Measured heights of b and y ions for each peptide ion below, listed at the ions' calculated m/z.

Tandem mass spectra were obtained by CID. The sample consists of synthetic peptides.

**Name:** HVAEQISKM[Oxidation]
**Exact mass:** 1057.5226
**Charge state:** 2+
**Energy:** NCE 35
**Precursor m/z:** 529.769
Peak m/z          RelativeIntensity Annotation
=====================================================
166.053           47                y1
237.135           59                b2
294.148           12                y2
308.172           9                 b3
376.186           12                y6^2
381.180           50                y3
383.198           6                 b7^2
437.214           21                b4
447.246           76                b8^2
461.239           9                 y8^2
494.264           12                y4
565.273           12                b5
622.323           18                y5
678.357           32                b6
751.365           12                y6
765.389           32                b7
822.403           100               y7
893.484           91                b8
921.471           15                y8
//

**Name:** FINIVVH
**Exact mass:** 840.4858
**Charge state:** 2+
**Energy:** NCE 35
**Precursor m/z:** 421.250
Peak m/z          RelativeIntensity Annotation
=====================================================
156.077           2                 y1
234.152           7                 y4^2
255.145           3                 y2
261.160           34                b2
347.716           2                 y6^2
354.214           10                y3
375.203           9                 b3
467.298           10                y4
488.287           5                 b4
581.341           100               y5
587.355           2                 b5
686.424           1                 b6
694.425           2                 y6
//

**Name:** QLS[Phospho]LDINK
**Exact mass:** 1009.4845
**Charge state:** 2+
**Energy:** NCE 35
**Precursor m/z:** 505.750
Peak m/z          RelativeIntensity Annotation
=====================================================
147.113           9                 y1
242.150           9                 b2
245.137           7                 y4^2
261.156           46                y2
301.679           9                 y5^2
374.240           44                y3
385.178           12                y6^2
409.148           10                b3
441.720           16                y7^2
489.267           100               y4
522.232           34                b4
602.351           16                y5
637.259           15                b5
750.343           14                b6
769.349           27                y6
864.386           16                b7
882.433           7                 y7
//